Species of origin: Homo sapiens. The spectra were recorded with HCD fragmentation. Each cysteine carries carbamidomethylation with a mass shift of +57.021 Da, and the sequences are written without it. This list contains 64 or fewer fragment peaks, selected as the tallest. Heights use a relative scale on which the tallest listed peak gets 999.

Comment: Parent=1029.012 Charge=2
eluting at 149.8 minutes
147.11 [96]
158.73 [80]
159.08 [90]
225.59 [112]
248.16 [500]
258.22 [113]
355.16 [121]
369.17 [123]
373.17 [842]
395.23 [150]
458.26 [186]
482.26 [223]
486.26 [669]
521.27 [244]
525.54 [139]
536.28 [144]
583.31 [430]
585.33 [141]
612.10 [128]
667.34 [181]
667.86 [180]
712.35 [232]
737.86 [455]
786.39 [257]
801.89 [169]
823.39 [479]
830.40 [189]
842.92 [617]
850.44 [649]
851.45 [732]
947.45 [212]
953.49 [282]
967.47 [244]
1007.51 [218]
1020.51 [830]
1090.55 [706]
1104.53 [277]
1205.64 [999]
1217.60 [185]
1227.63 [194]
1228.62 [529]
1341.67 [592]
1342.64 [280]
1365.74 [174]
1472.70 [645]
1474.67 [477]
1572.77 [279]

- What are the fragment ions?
  147.11 y1
248.16 y2
395.23 y3
482.26 y4
583.31 y5
712.35 y6
953.49 y8
1090.55 y9
1227.63 y10
1341.67 y11
1472.70 y12
786.39 y13 2+
842.92 y14 2+
159.08 b2
373.17 b4
486.26 b5
585.33 b6
830.40 b8
967.47 b9
1104.53 b10
1217.60 b11
737.86 b13 2+
823.39 y7-NH3
355.16 b4-H2O
947.45 b17-NH3 2+
458.26 a5
1020.51 prec-NH3 2+

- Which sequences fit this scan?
  TGVDIVMNHHLQETSFTK
Match probability: 0.99
Other contenders: none in contention

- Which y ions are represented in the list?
  y1, y2, y3, y4, y5, y6, y8, y9, y10, y11, y12, y13 and y14.

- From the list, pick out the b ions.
  b2, b4, b5, b6, b8, b9, b10, b11 and b13.

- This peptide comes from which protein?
  Translationally-controlled tumor protein (TPT1, P13693), residues 68 to 85.